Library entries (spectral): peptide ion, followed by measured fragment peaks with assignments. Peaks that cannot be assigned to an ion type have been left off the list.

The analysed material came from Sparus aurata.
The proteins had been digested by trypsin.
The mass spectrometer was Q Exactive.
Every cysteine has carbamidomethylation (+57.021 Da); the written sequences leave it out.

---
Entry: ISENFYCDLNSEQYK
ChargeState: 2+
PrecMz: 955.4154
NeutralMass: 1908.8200
masses: [136.075, 147.112, 183.112, 201.122, 216.097, 226.081, 244.092, 310.175, 312.153, 331.122, 478.191, 591.276, 654.308, 768.347, 881.431, 996.455, 1156.485, 1319.550, 1466.619, 1467.618]
heights: [48, 34, 24, 22, 18, 18, 25, 24, 24, 47, 27, 18, 25, 45, 29, 39, 100, 85, 28, 31]
label: ["imm(Y)", "y1", "b2-H2O", "b2", "internal EN-CO", "internal EN-H2O", "internal EN", "y2", "b3-H2O", "internal SEN", "internal SENF", "b5", "y5", "y6", "y7", "y8", "y9", "y10", "y11", "y11 isotope"]
Estimated probability: 0.99

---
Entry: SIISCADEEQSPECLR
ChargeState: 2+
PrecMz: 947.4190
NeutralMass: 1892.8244
masses: [173.128, 175.119, 201.123, 314.206, 434.132, 674.325, 761.359, 889.418, 1018.459, 1147.494, 1262.524, 1263.530, 1333.569, 1493.585]
heights: [62, 36, 72, 31, 26, 100, 76, 39, 44, 38, 39, 43, 92, 35]
label: ["a2", "y1", "b2", "b3", "internal SCAD", "y5", "y6", "y7", "y8", "y9", "y10", "y10 isotope", "y11", "y12"]
Estimated probability: 0.99